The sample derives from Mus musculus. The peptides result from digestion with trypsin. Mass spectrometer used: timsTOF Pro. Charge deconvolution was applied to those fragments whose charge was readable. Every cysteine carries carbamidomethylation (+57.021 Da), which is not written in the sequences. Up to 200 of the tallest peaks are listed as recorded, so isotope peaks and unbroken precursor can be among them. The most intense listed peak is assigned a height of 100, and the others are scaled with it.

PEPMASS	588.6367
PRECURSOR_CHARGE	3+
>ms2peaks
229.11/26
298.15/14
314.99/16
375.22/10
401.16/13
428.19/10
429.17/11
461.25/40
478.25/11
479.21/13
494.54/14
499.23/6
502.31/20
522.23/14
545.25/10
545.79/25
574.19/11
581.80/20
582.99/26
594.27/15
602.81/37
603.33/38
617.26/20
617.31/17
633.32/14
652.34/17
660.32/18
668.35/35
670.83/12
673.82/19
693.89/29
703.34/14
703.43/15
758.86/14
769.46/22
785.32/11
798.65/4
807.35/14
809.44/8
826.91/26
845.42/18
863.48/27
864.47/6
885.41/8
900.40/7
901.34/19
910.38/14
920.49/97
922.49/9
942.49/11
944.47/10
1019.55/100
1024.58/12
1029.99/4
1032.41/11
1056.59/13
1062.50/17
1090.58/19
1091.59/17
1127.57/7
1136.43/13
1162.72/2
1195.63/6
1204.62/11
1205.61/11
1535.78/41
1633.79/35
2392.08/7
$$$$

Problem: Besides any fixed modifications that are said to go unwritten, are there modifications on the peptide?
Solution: Modifications to report: none.

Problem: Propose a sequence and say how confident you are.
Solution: IDSLMNAVGCLKSEVK
Confidence: 0.99

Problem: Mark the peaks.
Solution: b_2+ = 229.11 | b_3-H2O+ = 298.15 | y_3+ = 375.22 | y_10++ = 545.79 | y_11++ = 602.81 | y_12++ = 668.35 | y_6+ = 703.43 | y_7+ = 863.48 | y_8+ = 920.49 | y_9+ = 1019.55 | y_10+ = 1090.58 | y_11+ = 1204.62 | y_14+ = 1535.78 | y_15-NH3+ = 1633.79

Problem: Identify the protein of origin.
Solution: Outer dense fiber protein 2 (Odf2, A3KGV1), residues 127 to 142; the same sequence is also encoded elsewhere (other genes: 1).

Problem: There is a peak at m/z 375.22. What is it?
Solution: Peak at m/z 375.22, assigned y_3+: the last 3 residues (EVK), charge 1+.

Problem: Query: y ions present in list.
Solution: y3, y6, y7, y8, y9, y10, y11, y12 and y14.